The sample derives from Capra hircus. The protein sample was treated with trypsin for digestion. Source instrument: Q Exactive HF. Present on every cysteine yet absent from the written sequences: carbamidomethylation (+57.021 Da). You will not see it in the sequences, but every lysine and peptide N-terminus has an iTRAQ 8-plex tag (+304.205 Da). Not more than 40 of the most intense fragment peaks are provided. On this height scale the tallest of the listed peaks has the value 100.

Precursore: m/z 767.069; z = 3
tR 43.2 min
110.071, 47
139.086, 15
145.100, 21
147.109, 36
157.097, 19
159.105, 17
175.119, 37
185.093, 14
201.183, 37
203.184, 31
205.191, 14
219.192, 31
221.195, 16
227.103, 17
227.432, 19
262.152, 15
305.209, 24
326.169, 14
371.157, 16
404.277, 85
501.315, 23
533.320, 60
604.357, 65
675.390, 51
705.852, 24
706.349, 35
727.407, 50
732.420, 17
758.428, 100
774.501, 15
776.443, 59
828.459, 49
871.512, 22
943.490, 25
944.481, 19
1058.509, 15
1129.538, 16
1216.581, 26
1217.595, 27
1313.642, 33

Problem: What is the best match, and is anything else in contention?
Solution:
1. VEAATLPPSADDTPEVLNR, 0.99

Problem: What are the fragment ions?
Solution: 157.097: internal-PS-CO | 175.119: y1 | 185.093: internal-PS | 227.103: internal-PE | 326.169: internal-PEV | 371.157: internal-PSAD | 404.277: b1 | 501.315: y4 | 533.320: b2 | 604.357: b3 | 675.390: b4 | 705.852: y13++ | 706.349: y13++ isotope | 727.407: y6 | 758.428: b5-H2O | 776.443: b5 | 828.459: y7 | 871.512: b6-H2O | 943.490: y8 | 1058.509: y9 | 1129.538: y10 | 1216.581: y11 | 1217.595: y11 isotope | 1313.642: y12

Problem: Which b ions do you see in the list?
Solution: b1, b2, b3, b4 and b5.

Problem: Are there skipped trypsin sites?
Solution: It has none.

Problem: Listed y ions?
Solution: y1, y4, y6, y7, y8, y9, y10, y11, y12 and y13.

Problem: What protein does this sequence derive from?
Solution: Phosphatidate cytidylyltransferase (CDS2, A0A452FIL4), residues 39 to 57; number of other genes with the same peptide: 3.